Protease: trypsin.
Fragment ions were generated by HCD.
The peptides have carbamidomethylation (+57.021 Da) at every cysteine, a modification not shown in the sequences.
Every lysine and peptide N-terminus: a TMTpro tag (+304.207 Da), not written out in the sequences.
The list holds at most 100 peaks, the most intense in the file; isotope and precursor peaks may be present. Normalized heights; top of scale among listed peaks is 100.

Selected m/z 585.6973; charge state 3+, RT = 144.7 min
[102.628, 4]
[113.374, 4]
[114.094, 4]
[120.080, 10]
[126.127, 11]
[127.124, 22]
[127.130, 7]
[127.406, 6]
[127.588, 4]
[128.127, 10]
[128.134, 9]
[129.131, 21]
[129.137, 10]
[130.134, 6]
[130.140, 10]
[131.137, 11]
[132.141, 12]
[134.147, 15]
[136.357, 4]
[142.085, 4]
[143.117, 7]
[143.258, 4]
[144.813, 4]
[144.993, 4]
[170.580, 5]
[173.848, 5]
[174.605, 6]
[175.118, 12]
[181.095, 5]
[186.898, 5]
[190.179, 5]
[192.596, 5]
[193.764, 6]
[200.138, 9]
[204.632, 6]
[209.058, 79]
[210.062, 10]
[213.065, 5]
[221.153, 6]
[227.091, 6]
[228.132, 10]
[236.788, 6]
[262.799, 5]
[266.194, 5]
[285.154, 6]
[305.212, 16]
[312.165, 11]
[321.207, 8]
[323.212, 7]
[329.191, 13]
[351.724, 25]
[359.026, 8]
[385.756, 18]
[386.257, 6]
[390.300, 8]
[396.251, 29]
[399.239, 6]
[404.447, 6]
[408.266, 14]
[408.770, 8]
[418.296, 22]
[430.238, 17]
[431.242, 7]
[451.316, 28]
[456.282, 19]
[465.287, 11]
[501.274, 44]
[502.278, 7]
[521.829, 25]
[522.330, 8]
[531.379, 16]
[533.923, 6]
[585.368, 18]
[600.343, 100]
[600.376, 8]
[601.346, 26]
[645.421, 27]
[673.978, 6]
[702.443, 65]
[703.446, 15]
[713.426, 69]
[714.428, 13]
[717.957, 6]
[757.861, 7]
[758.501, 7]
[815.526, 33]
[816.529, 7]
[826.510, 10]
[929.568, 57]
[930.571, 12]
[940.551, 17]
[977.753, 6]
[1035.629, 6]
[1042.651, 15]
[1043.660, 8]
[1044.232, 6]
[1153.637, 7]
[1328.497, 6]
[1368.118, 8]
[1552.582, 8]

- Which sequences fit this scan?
  LLNGINIIVATPGR (0.99)

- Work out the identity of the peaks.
  175.118 y1, 329.191 y3, 430.238 y4, 501.274 y5, 600.343 y6, 713.426 y7, 826.510 y8, 940.551 y9, 418.296 b1, 531.379 b2, 645.421 b3, 702.443 b4, 815.526 b5, 929.568 b6, 1042.651 b7, 312.165 y3-NH3, 1035.629 y10-H2O, 390.300 a1, 200.138 internal LN-CO, 228.132 internal LN, 285.154 internal LNG, 305.212 cleaved tag, 126.127 reporter, 127.124 reporter, 127.130 reporter, 128.127 reporter, 128.134 reporter, 129.131 reporter, 129.137 reporter, 130.134 reporter, 130.140 reporter, 131.137 reporter, 132.141 reporter, 134.147 reporter, 431.242 y4 13C, 502.278 y5 13C, 601.346 y6 13C, 703.446 b4 13C, 714.428 y7 13C, 816.529 b5 13C, 930.571 b6 13C, 1043.660 b7 13C

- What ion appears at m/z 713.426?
  The ion at m/z 713.426 is y7, corresponding to the last 7 residues (IVATPGR), charge 1+.

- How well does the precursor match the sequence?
  The calculated value is m/z 585.6986, and the resulting error is -2.2 ppm.

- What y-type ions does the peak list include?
  y1, y3, y4, y5, y6, y7, y8 and y9.

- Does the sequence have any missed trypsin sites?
  Zero.